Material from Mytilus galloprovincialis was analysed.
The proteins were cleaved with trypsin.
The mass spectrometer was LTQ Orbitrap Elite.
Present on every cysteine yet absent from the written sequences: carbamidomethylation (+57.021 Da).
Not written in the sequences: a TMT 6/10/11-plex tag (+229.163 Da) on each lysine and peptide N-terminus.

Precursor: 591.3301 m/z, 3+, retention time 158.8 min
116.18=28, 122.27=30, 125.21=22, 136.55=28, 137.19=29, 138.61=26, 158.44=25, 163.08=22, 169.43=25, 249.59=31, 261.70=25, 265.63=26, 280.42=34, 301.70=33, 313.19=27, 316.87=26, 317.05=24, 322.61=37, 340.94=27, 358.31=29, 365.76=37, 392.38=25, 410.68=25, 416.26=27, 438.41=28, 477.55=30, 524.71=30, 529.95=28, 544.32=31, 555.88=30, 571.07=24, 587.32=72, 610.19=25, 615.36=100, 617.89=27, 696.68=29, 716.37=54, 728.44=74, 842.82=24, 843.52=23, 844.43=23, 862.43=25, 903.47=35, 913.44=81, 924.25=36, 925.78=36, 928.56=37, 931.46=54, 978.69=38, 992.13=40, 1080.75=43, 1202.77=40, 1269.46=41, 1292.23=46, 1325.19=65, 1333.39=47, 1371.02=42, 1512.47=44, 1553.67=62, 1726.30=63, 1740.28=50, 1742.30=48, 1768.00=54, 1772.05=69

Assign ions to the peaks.
416.26 -> y3 +LQR, 544.32 -> y4 +Q, 615.36 -> y5 +A, 728.44 -> y6 +I, 928.56 -> y8 +SL, 587.32 -> b3 +LED, 716.37 -> b4 +E, 844.43 -> b5 +Q, 931.46 -> b6 +S, 913.44 -> b6-H2O, 903.47 -> a6, 313.19 -> int(IAQ)

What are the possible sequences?
- LEDEQSLIAQLQR, 99%